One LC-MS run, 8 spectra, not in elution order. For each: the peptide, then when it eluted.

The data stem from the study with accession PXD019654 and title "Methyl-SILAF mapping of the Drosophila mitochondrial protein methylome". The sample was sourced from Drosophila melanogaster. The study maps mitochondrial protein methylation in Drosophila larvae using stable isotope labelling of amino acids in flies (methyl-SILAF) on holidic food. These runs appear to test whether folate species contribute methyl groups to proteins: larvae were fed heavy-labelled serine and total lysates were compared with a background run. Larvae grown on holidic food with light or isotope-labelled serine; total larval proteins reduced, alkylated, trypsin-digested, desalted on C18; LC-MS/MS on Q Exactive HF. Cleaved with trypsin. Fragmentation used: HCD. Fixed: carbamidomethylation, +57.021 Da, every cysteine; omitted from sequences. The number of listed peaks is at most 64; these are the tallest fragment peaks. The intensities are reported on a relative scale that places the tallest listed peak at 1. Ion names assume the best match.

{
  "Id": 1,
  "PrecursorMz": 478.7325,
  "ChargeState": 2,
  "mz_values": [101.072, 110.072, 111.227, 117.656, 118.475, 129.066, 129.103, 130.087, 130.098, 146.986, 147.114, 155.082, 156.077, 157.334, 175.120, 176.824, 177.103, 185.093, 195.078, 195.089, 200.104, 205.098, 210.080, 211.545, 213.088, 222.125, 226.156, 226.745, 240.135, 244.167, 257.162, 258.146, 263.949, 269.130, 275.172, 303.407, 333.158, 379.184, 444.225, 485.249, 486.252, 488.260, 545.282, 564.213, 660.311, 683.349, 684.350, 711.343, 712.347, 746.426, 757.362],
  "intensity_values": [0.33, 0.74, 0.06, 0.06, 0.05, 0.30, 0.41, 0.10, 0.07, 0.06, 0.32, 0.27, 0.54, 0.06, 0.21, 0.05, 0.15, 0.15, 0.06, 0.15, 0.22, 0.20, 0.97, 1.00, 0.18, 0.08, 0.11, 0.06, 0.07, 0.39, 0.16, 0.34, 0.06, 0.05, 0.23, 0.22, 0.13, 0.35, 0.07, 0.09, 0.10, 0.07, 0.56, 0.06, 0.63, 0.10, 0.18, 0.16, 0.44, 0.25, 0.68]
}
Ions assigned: a2 at 101.072, b2 at 129.066, y1 at 175.120, b3 at 200.104, y7++ at 379.184, y4 at 488.260, y5 at 545.282, y6 at 660.311, y7 at 757.362
Peptide: AGAPDGNQAR, 99%
Eluted at 32.8 min

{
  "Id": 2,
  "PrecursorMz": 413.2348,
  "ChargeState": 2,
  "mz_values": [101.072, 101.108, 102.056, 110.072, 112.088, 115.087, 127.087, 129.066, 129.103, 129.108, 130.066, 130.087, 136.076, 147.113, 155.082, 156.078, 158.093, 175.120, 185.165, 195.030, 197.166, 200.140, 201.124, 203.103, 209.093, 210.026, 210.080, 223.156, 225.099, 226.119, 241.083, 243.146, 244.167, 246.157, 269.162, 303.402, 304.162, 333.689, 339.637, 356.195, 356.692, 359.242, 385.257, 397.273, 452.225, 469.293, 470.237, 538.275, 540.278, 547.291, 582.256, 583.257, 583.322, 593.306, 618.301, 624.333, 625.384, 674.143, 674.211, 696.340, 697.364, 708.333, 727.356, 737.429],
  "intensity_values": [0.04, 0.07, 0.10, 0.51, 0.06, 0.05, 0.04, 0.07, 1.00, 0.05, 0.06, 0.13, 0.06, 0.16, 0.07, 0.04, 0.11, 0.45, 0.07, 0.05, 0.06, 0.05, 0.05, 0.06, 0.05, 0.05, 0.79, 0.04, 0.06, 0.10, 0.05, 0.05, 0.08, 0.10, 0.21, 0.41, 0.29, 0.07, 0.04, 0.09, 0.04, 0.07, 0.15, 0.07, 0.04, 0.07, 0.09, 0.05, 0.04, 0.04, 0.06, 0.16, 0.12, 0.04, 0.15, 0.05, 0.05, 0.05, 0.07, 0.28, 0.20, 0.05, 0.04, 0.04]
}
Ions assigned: a1 at 101.108, immonium H at 110.072, b2-NH3 at 226.119, b2 at 243.146, y2 at 269.162, y3 at 356.195, y4-H2O at 452.225, y4 at 470.237, b5-NH3 at 540.278, y5 at 583.322, y6 at 697.364
Peptide: KNINSHL, 99%
Eluted at 43.2 min

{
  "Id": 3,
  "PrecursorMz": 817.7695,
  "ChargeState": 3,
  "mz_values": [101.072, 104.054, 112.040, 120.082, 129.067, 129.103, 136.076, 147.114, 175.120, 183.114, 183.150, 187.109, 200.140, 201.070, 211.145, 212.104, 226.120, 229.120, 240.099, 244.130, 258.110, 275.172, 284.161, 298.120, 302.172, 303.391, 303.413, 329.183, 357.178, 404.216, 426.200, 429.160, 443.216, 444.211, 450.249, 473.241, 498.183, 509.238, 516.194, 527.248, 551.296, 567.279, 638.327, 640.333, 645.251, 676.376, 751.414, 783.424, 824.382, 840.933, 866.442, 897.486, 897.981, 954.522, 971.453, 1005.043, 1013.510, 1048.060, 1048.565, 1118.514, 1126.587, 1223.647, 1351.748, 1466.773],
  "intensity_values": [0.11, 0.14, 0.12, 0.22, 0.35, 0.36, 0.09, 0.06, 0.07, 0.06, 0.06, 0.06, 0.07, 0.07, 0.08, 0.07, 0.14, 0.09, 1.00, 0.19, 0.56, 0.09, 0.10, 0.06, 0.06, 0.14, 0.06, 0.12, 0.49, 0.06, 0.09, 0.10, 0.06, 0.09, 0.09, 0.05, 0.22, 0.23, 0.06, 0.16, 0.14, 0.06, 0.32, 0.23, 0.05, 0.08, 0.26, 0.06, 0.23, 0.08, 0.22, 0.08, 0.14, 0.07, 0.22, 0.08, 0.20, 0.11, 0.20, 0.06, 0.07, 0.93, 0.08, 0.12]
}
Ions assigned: immonium Q at 101.072, immonium F at 120.082, AG internal at 129.067, y1 at 175.120, PL-CO internal at 183.150, VS internal at 187.109, PL internal at 211.145, ID internal at 229.120, b2-H2O at 240.099, DK internal at 244.130, b2 at 258.110, STL-H2O internal at 284.161, STL internal at 302.172, a3 at 329.183, b3 at 357.178, b4-H2O at 426.200, IDVD internal at 443.216, b4 at 444.211, y4 at 450.249, PLFD internal at 473.241, b5-H2O at 527.248, y5 at 551.296, y6 at 638.327, b6-H2O at 640.333, y12++ at 676.376, y7 at 751.414, y14++ at 783.424, y15++ at 840.933, y8 at 866.442, y16++ at 897.486, y16++ isotope at 897.981, y9 at 1013.510, y19++ at 1048.060, y19++ isotope at 1048.565, y10 at 1126.587, y11 at 1223.647, y12 at 1351.748, y13 at 1466.773
Peptide: (ac)-SQVSTLIDVDKPLFDLSTFAGR, 99%
Eluted at 141.6 min

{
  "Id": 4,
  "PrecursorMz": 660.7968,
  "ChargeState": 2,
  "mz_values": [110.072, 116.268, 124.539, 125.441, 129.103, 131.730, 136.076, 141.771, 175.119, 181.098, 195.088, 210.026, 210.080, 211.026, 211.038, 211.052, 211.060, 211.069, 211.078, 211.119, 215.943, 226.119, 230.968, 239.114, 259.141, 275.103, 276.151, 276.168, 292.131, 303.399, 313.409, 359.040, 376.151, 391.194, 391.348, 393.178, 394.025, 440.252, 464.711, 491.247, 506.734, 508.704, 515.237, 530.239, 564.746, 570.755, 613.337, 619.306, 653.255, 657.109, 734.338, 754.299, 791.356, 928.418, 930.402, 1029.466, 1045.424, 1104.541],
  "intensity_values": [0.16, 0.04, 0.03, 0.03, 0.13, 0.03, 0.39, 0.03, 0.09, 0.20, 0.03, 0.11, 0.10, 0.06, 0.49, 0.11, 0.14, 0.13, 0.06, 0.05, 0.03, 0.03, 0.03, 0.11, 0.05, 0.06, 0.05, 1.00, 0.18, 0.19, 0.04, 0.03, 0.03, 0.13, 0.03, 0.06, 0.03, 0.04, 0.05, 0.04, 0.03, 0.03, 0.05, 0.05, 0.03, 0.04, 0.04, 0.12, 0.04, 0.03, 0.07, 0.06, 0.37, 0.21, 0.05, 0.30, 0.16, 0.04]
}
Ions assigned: immonium H at 110.072, immonium Y at 136.076, y1 at 175.119, HG internal at 195.088, TH-CO internal at 211.119, TH internal at 239.114, y2-NH3 at 259.141, b2-NH3 at 275.103, y2 at 276.168, b2 at 292.131, b3-NH3 at 376.151, y3 at 391.194, b3 at 393.178, y8++ at 464.711, y9++ at 515.237, b4 at 530.239, y10-NH3++ at 570.755, y5 at 619.306, y6 at 734.338, y7 at 791.356, y8 at 928.418, b8 at 930.402, y9 at 1029.466, b9 at 1045.424
Peptide: YQTHGDLDDTR, 99%
Eluted at 48.1 min

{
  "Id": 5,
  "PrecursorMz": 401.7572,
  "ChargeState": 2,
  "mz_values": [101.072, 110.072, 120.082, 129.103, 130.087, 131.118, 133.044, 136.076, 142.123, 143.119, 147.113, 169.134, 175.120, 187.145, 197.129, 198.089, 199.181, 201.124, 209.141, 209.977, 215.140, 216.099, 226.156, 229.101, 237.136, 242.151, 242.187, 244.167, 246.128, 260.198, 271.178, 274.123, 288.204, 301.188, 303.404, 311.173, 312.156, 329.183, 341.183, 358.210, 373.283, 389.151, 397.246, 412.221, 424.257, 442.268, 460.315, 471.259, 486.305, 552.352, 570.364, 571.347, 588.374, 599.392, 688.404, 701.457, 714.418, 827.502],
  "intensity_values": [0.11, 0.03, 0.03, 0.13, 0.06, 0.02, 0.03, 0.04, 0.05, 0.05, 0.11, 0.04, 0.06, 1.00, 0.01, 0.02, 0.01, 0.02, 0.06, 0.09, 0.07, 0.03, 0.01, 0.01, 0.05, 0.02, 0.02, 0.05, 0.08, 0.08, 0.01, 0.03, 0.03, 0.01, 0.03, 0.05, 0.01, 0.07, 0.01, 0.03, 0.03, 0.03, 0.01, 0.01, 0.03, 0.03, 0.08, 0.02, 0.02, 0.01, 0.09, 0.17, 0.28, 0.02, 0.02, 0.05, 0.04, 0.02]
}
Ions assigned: immonium Q at 101.072, y1-H2O at 129.103, y1-NH3 at 130.087, y1 at 147.113, a2 at 187.145, b2-H2O at 197.129, QS-H2O internal at 198.089, SI internal at 201.124, b2 at 215.140, QS internal at 216.099, IQ internal at 242.151, y2-H2O at 242.187, y2 at 260.198, IQS-H2O internal at 311.173, IQS internal at 329.183, y3 at 373.283, b4-H2O at 412.221, IQSI internal at 442.268, y4 at 460.315, y5-H2O at 570.364, y5-NH3 at 571.347, y5 at 588.374, y6 at 701.457
Peptide: TIQSILK, 99%
Eluted at 80.8 min

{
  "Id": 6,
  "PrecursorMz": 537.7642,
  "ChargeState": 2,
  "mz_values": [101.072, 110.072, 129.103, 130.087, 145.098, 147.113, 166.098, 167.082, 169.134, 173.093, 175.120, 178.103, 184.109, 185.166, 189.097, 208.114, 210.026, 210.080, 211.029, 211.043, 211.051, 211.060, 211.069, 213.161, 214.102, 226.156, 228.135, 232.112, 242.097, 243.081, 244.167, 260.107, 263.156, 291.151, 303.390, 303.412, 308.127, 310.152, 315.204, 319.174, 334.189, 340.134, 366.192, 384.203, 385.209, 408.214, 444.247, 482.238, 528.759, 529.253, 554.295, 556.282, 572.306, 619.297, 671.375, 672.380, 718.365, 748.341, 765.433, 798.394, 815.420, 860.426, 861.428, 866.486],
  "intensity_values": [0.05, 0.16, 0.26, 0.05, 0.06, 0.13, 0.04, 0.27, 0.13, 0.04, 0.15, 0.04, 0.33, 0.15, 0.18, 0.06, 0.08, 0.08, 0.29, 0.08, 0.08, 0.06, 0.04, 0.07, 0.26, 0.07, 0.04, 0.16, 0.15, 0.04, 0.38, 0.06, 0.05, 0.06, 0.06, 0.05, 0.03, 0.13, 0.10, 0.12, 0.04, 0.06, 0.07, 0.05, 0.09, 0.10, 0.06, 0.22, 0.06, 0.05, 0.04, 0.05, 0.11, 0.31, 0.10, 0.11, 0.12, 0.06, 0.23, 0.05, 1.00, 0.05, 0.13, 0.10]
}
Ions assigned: a1 at 101.072, immonium H at 110.072, y1 at 175.120, a2 at 232.112, b2-H2O at 242.097, b2-NH3 at 243.081, b2 at 260.107, YGS internal at 308.127, y5++ at 310.152, y3 at 319.174, PVH internal at 334.189, b3-NH3 at 340.134, y7++ at 408.214, y4 at 482.238, precursor-H2O++ at 528.759, precursor-NH3++ at 529.253, y5 at 619.297, y6 at 718.365, y7-NH3 at 798.394, y7 at 815.420
Peptide: QMPVHYGSR, 99%
Eluted at 53.6 min

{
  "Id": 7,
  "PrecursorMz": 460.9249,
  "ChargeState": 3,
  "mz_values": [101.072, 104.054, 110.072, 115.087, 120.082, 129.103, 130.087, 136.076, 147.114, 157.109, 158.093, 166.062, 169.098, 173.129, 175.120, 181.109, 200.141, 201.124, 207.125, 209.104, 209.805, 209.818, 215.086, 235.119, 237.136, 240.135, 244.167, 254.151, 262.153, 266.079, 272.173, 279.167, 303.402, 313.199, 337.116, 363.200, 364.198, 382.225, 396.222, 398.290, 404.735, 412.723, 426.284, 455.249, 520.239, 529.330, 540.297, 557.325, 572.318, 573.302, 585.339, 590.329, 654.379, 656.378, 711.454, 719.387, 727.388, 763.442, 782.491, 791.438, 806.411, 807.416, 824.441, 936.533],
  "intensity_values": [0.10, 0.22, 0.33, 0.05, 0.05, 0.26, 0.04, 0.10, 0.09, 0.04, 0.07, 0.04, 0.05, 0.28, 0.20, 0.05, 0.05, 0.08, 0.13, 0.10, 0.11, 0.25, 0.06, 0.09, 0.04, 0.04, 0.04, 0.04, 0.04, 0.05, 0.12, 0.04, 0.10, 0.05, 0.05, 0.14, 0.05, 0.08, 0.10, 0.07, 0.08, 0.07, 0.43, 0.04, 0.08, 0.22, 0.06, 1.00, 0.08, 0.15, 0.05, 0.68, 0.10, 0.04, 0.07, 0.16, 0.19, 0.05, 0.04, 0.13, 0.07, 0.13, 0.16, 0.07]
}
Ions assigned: immonium Q at 101.072, immonium M at 104.054, immonium H at 110.072, y1-H2O at 157.109, y1-NH3 at 158.093, VT-CO internal at 173.129, y1 at 175.120, VT internal at 201.124, PH-CO internal at 207.125, PH internal at 235.119, y2 at 262.153, b5++ at 279.167, b3 at 313.199, y3 at 363.200, y6++ at 364.198, b7++ at 396.222, a4 at 398.290, y7++ at 412.723, b4 at 426.284, precursor-NH3+++ at 455.249, a5 at 529.330, b5-NH3 at 540.297, b5 at 557.325, y5-H2O at 572.318, y5-NH3 at 573.302, y5 at 590.329, b6 at 654.379, y6 at 727.388, a7 at 763.442, b7 at 791.438, y7-NH3 at 807.416, y7 at 824.441
Peptide: RGVIMPHQVTSR, 99%
Eluted at 59.0 min

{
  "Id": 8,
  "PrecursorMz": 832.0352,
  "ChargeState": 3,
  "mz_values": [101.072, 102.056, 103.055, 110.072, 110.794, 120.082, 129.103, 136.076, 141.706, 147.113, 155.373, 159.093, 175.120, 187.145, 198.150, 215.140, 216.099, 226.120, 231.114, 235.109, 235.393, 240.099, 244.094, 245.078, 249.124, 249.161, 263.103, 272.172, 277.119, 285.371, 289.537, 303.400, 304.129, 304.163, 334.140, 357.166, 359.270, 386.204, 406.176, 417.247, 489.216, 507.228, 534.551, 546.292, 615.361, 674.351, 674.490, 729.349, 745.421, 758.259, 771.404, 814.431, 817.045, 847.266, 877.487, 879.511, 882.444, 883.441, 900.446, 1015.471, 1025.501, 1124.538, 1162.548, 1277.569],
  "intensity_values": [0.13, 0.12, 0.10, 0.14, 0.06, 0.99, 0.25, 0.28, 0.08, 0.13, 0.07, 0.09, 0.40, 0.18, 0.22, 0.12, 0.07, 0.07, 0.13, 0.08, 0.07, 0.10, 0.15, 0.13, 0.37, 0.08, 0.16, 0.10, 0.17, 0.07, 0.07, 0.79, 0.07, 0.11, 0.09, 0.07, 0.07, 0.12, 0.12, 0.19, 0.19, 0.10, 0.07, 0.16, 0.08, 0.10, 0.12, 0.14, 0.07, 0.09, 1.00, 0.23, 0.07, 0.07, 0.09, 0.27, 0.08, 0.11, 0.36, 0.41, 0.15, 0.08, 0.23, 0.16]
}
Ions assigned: immonium Q at 101.072, a1 at 102.056, immonium F at 120.082, immonium Y at 136.076, y1 at 175.120, NE-CO internal at 216.099, PQ internal at 226.120, DF-CO internal at 235.109, NE internal at 244.094, DE internal at 245.078, a2 at 249.124, DF internal at 263.103, b2 at 277.119, y2 at 304.163, y6++ at 386.204, b3-H2O at 406.176, y3 at 417.247, b4-H2O at 507.228, y4 at 546.292, y5 at 674.351, y6 at 771.404, y7-H2O at 882.444, y7 at 900.446, y8 at 1015.471, y9 at 1162.548, y10 at 1277.569
Peptide: EFFTYSANEQDFDEPQELER, 99%
Eluted at 116.0 min